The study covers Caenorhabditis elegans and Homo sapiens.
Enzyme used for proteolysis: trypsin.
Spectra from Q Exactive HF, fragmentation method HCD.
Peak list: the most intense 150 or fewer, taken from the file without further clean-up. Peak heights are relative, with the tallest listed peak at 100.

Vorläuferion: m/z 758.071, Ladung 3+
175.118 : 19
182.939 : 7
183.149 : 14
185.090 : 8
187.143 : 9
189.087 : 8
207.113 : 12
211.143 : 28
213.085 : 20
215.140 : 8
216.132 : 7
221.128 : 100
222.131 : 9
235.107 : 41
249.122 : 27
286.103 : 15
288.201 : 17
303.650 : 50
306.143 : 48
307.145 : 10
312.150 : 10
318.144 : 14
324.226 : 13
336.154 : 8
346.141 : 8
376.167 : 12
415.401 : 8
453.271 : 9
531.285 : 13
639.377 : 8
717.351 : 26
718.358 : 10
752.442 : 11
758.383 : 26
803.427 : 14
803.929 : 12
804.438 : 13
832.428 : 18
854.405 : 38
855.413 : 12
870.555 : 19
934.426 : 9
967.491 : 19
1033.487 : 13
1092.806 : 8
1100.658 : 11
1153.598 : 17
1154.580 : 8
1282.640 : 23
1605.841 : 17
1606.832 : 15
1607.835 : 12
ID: TFSFAIPLIEK[Carboxymethyl]LHGELQDR
P(correct): 0.75
Next best: anything else, probability 0.25
Observed mass: 2271.191 Da
Marked peaks: 175.118 y1, 531.285 y4, 717.351 y6, 854.405 y7, 967.491 y8, 1153.598 y9, 1282.640 y10, 1605.841 y13, 803.427 y13 2+, 249.122 b2, 336.154 b3, 318.144 b3-H2O, 221.128 a2, 183.149 int IP-CO, 207.113 int FS-CO, 211.143 int IP, 235.107 int FS, 306.143 int SFA, 324.226 int IPL, 453.271 int PLIE, 222.131 a2 M+1, 307.145 int SFA M+1, 718.358 y6 M+1, 803.929 y13 2+ M+1, 804.438 y13 2+ M+2, 855.413 y7 M+1, 1606.832 y13 M+1, 1607.835 y13 M+2